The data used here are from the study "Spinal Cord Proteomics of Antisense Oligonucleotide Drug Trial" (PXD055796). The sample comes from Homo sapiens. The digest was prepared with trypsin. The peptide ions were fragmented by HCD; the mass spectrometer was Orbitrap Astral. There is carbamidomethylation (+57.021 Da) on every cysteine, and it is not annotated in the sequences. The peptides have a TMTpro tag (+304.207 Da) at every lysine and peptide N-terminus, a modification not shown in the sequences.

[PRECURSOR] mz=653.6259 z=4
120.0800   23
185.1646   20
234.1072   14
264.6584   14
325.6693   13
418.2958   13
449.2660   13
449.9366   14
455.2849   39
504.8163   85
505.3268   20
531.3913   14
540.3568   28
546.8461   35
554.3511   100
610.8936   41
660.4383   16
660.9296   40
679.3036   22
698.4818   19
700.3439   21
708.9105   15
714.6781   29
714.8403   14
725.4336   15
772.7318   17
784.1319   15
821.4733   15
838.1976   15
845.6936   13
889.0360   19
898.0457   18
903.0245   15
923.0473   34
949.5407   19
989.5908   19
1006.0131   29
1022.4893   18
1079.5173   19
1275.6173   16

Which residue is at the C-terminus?
The residue is asparagine (N).

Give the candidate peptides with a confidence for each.
KGDVVIVLTGWRPGSGFTN (confidence 0.99)

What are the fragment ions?
* 120.0800 = imm. F
* 234.1072 = y2+
* 455.2849 = b3++
* 504.8163 = b4++
* 554.3511 = b5++
* 610.8936 = b6++
* 679.3036 = y7+
* 725.4336 = b15+++
* 889.0360 = b11++
* 1275.6173 = y12-NH3+